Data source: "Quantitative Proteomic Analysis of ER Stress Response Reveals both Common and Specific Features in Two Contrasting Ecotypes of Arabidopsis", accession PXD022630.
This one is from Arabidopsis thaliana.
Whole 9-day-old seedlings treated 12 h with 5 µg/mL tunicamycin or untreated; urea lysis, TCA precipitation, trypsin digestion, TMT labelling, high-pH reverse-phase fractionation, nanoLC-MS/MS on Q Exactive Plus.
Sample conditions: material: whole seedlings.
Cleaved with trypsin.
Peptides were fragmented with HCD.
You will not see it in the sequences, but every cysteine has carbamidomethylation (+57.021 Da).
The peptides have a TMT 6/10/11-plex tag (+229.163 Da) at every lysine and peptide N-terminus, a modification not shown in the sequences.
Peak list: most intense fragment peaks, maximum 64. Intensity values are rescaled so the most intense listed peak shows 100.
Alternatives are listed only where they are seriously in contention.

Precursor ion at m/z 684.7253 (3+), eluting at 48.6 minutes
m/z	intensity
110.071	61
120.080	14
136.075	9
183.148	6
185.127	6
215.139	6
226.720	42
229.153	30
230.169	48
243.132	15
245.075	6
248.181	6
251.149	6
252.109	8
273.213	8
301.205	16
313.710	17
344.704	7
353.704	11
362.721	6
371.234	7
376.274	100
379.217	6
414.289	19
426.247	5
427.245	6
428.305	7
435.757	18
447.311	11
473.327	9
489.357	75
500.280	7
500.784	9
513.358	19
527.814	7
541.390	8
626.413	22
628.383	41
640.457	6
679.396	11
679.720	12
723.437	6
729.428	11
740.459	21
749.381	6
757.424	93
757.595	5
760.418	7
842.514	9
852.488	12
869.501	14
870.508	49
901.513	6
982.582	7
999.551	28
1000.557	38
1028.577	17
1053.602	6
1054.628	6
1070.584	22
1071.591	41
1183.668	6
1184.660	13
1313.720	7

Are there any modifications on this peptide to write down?
No.

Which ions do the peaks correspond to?
376.274 = y1, 757.424 = b5, 489.357 = y2, 110.071 = H immonium, 870.508 = b6, 230.169 = whole tag, 628.383 = b4, 999.551 = b7, 626.413 = y3, 1070.584 = b8, 740.459 = y4, 414.289 = b2, 513.358 = b3, 313.710 = y3 2+, 301.205 = b1, 243.132 = int. EL, 869.501 = y5, 852.488 = b6-H2O, 729.428 = a5, 273.213 = a1, 252.109 = int. NH, 982.582 = y6, 1183.668 = b9, 427.245 = int. LEAL, 245.075 = int. DE, 215.139 = int. EL-CO, 185.127 = int. AL, 251.149 = int. HL, 723.437 = y4-NH3, 426.247 = y5-H2O 2+

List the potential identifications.
ALVDELEALENHLK
Reliability: 99%
Probably mixed in: VVIVDSGELPL/2 at m/z 685.41, with 229.153 = y2, 428.305 = b2, 541.390 = b3, 640.457 = b4, 842.514 = b6, 1028.577 = b8